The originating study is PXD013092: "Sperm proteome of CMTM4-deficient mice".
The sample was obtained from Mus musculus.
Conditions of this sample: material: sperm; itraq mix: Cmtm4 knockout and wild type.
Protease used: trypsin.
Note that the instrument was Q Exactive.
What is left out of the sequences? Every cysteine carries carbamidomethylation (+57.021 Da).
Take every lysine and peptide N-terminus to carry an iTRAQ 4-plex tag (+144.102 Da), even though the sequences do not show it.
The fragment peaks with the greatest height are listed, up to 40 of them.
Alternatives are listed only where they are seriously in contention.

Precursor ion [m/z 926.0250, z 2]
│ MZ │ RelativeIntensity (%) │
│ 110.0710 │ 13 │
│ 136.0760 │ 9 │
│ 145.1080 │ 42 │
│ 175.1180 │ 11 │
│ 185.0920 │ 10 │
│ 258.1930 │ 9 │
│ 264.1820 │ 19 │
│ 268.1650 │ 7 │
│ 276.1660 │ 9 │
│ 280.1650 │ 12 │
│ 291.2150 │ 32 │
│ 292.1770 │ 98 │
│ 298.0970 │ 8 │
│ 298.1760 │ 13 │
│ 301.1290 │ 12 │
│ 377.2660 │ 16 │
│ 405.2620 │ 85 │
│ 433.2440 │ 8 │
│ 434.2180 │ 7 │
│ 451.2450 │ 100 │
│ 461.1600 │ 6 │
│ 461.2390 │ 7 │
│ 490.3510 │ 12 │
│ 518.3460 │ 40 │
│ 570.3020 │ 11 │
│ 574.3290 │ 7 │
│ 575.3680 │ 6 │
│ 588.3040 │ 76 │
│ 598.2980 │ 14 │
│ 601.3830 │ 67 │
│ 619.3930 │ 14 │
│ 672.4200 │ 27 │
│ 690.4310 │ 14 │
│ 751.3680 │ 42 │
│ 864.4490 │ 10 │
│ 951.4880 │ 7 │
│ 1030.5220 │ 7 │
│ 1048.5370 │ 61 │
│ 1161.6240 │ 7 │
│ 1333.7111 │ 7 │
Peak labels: y2 451.25; b1 292.18; b2 405.26; y3 588.30; b4-H2O 601.38; y7 1048.54; whole tag 145.11; y4 751.37; b3 518.35; y1 291.22; b5-H2O 672.42; a1 264.18; a2 377.27; b4 619.39; b5 690.43; int. PSIYH 598.30; imm H 110.07; int. LPS 298.18; a3 490.35; int. LPS-H2O 280.17; int. YH 301.13; y5 864.45; int. PS 185.09; imm Y 136.08; int. HC 298.10; y6 951.49; y8 1161.62; y10 1333.71; y2-NH3 434.22; y7-H2O 1030.52; int. PSIY 461.24; int. YHC 461.16
Proposed peptide: FIITALPSIYHCK
Probability correct: 0.99
Alternative assignments: n/a
Theoretical neutral mass: 1850.0368 Da
Precursor error: -0.7 ppm
Share of listed intensity explained: 93%
From protein: Thioredoxin-related transmembrane protein 1 (Tmx1, Q8VBT0)
Residues: 95-107
Measured neutral mass: 1850.035 Da
Residues the ladder does not order: none